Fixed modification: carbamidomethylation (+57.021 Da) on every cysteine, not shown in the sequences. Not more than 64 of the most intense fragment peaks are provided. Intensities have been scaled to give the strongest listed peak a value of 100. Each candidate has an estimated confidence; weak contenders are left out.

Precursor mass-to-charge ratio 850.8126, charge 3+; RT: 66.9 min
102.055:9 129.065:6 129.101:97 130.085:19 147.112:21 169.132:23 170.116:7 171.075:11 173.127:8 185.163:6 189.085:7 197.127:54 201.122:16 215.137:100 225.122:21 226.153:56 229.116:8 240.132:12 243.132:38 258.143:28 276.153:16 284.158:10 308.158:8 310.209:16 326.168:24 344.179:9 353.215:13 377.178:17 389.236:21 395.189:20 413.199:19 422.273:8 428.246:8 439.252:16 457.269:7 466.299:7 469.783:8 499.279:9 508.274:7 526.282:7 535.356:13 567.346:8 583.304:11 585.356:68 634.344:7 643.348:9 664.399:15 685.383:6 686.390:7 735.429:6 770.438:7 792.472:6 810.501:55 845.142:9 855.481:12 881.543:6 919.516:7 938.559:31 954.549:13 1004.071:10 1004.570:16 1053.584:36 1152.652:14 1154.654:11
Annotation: 215.137 (a2), 129.101 (y1-H2O), 585.356 (y5), 226.153 (internal-PK), 810.501 (y7), 197.127 (internal-PV), 243.132 (b2), 1053.584 (y10), 938.559 (y9), 258.143 (y2-H2O), 326.168 (b3-H2O), 169.132 (internal-PV-CO), 147.112 (y1), 225.122 (b2-H2O), 389.236 (y3), 130.085 (y1-NH3), 413.199 (b4-H2O), 310.209 (internal-PVL), 276.153 (y2), 1004.570 (y19²⁺ iso1), 201.122 (internal-SL), 439.252 (internal-PVLE), 664.399 (internal-PKPVLE), 1152.652 (y11), 535.356 (internal-PKPVL), 583.304 (b6-H2O), 1154.654 (y22²⁺), 171.075 (internal-TS-H2O), 1004.071 (y19²⁺), 643.348 (b12²⁺), 102.055 (a1), 845.142 (parent-NH3³⁺), 344.179 (b3), 173.127 (internal-SL-CO), 229.116 (internal-DL), 422.273 (internal-PKPV), 469.783 (y9²⁺), 428.246 (internal-GLKE), 567.346 (y5-H2O), 526.282 (b5-H2O), 634.344 (b12-H2O²⁺), 189.085 (internal-TS), 129.065 (internal-GA), 881.543 (y8)
First choice: ELTSLGLKEAKDLVDGAPKPVLEK
Probability correct: 99%
PTMs: none | Elemental formula: C114H196N28O37 | Calculated monoisotopic mass: 2549.4316 Da | Bond coverage: 13 of 23 | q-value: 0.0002 | Measured neutral mass: 2549.416 Da

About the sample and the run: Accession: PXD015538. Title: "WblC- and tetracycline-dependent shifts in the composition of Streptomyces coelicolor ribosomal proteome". The sample was taken from Streptomyces coelicolor A3(2). Recorded for this sample: strain: A3(2); material: 70S ribosome fraction; genotype: wild type; treatment: untreated. Protein digestion was performed with trypsin. MS2 spectra: HCD, acquired on Q Exactive.